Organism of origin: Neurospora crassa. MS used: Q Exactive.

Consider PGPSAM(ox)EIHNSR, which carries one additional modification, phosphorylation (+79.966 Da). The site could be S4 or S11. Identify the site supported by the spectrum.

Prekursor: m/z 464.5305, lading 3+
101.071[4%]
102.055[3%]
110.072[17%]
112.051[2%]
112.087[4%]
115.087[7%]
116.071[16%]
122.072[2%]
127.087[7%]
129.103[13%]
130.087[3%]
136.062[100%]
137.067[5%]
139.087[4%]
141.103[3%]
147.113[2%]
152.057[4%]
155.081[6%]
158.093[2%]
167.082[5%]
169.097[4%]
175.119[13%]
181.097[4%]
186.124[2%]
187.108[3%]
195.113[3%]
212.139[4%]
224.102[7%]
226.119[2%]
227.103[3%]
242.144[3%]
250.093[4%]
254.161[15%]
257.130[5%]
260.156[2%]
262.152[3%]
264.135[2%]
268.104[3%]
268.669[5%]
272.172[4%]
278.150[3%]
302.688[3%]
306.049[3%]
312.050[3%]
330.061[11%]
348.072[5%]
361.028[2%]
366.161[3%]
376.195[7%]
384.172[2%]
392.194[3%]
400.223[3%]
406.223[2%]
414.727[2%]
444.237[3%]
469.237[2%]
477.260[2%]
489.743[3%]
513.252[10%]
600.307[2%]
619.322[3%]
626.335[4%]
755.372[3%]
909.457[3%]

Judged by y4++ at 257.130, y3 at 376.195 and y4 at 513.252, the fit is to S4 and not to S11. The modification is on S4: PGPS(ph)AM(ox)EIHNSR.

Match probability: 0.99
Labelled peaks:
110.072,H immonium
175.119,y1
513.252,y4
127.087,a2
376.195,y3
155.081,b2
257.130,y4++
112.087,R-NH3 immonium
626.335,y5
755.372,y6
262.152,y2
102.055,E immonium
392.194,b5-H3PO4
909.457,y8-CH4SO
158.093,y1-NH3